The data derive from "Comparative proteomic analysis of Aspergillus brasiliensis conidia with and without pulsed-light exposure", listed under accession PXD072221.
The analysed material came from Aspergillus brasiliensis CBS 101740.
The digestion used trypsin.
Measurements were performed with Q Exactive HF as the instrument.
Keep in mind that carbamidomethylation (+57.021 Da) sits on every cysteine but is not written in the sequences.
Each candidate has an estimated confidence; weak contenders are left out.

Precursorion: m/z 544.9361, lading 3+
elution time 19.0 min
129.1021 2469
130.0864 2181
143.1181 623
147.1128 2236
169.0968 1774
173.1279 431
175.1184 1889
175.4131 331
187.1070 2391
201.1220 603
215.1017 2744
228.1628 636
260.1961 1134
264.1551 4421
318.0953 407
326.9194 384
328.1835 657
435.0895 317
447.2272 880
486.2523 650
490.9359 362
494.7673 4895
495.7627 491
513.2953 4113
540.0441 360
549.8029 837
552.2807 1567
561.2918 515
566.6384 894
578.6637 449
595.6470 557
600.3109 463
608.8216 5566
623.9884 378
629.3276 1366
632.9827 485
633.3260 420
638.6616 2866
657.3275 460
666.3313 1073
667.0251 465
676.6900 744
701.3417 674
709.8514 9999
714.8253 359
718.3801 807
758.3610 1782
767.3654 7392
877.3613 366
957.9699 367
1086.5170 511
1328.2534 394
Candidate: VDSDLDNRGTLGSQR - 0.99
Mods: none | Matched intensity: 55% | Protein match: Cell surface protein (ASPBRDRAFT_190547, A0A1L9UZV7) | Position in protein: 260-274 | Taxon: Aspergillus brasiliensis | Neutral mass: 1631.786 Da | Stretches of unproven order: N7-R8, G9-L11, G12-Q14
Annotated peaks:
y1: 175.12
a2: 187.11
b2: 215.10
y4: 447.23
y9-NH3 2+: 486.25
y9 2+: 494.77
y10 2+: 552.28
y11-NH3 2+: 600.31
y11 2+: 608.82
y12-H2O 2+: 657.33
y12 2+: 666.33
y13-NH3 2+: 701.34
y13 2+: 709.85
y7: 718.38
y14-H2O 2+: 758.36
y14 2+: 767.37
y10-NH3: 1086.52